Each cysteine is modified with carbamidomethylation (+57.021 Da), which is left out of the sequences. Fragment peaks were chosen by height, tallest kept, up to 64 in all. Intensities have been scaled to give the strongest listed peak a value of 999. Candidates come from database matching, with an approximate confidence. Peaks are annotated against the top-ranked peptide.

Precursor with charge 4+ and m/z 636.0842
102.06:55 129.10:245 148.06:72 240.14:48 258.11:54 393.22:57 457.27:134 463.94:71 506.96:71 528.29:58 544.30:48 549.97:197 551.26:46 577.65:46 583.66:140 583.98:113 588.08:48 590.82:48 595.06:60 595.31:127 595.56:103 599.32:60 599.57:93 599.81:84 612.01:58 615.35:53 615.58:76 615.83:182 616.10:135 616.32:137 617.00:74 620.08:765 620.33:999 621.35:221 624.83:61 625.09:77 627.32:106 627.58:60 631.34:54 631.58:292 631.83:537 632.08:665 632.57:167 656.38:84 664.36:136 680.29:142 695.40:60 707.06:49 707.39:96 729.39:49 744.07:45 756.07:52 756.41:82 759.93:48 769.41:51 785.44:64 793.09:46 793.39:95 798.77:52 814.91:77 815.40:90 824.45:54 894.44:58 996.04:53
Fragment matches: 620.33 -> precursor-64^4 isotope; 620.08 -> precursor-64^4; 632.08 -> precursor-17^4 isotope; 631.83 -> precursor-17^4; 631.58 -> precursor-18^4; 621.35 -> b16^3; 549.97 -> b14^3; 680.29 -> y5; 583.66 -> b15^3; 664.36 -> b17^3; 457.27 -> b8^2; 793.39 -> y6; 656.38 -> b6; 756.41 -> b19^3 isotope; 814.91 -> y13^2; 148.06 -> y1; 463.94 -> b12^3; 506.96 -> b13^3; 785.44 -> b7; 695.40 -> b12^2; 528.29 -> b5; 894.44 -> y7; 393.22 -> b7^2; 102.06 -> Imm-E; 258.11 -> y2-18; 824.45 -> b14^2; 996.04 -> b17^2; 756.07 -> b19^3; 798.77 -> b20^3; 707.06 -> b18^3; 759.93 -> b13^2; 551.26 -> y4
Call: SRQVGKEKGKYKEETIEKM(+15.99)QE (prob. 99%)
Modifications: oxidation on M19; Formula: C107H181N31O38S; Theoretical neutral mass: 2540.2905 Da; Explained intensity: 67%; Bonds covered: 13 of 20; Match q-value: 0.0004; Protein match: Large ribosomal subunit protein uL24 (RPL26, P61254); Position in protein: 125-145; Taxon: Homo sapiens; Measured neutral mass: 2540.308 Da; Residues whose order the peaks leave open: S1-G5, G9-K12

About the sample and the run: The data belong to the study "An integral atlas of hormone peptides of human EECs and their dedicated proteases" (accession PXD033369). Biological source: Homo sapiens. Sample conditions: genotype: wild type. Was there a digestion step? No, the peptides were measured without protease treatment. The instrument in this experiment was Orbitrap Exploris 480.